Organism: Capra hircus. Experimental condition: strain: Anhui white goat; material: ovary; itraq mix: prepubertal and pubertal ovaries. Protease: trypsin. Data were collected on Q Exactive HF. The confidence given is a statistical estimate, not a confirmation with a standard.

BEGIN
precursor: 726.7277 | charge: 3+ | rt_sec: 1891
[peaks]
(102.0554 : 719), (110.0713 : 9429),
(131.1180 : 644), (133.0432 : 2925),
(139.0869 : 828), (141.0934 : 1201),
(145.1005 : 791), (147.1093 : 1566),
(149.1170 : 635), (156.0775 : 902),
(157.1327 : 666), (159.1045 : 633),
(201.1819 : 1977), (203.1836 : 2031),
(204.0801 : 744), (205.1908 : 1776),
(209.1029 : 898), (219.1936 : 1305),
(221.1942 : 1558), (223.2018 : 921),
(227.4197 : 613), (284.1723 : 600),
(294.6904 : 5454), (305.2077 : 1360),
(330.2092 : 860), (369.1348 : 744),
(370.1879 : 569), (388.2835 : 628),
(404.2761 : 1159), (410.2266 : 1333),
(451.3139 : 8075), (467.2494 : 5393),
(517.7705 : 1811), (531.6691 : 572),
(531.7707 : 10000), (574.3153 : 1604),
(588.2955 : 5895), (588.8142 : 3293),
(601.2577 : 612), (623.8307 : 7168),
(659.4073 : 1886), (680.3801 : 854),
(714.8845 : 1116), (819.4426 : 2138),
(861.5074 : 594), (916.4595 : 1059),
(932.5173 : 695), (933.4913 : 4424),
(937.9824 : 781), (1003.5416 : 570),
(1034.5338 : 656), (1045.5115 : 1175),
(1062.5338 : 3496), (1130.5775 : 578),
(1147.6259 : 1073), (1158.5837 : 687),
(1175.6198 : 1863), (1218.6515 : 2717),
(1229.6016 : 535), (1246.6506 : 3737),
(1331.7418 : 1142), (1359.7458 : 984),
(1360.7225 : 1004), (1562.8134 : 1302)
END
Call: [+304.2054]-VREEDELAIC[+57.0215]AHK[+304.2054]
Match probability: 99%
Other contenders: n/a
Modifications: an iTRAQ 8-plex tag on the N-terminus, carbamidomethylation on C10 and an iTRAQ 8-plex tag on K13; Chemical formula: C79[13C]14H156N26[15N]2O29S; Monoisotopic mass: 2177.1724 Da; Error: -5.1 ppm; Share of listed intensity explained: 67%; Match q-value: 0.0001; Measured neutral mass: 2177.161 Da; Stretches of unproven order: R2-E4
Peak labels:
451.31  y1
294.69  y2^2
659.41  y3
330.21  y3^2
819.44  y4
410.23  y4^2
932.52  y5
1360.72  y9
404.28  b1
933.49  b5
467.25  b5^2
1062.53  b6
531.77  b6^2
1175.62  b7
1246.65  b8
623.83  b8^2
1359.75  b9
680.38  b9^2
916.46  b5-NH3
1045.51  b6-NH3
1158.58  b7-NH3
1034.53  a6
1147.63  a7
1218.65  a8
1331.74  a9
209.10  int(AH)
369.13  int(C[+57.0215]AH)
102.06  Imm-E
110.07  Imm-H
133.04  Imm-C(cam)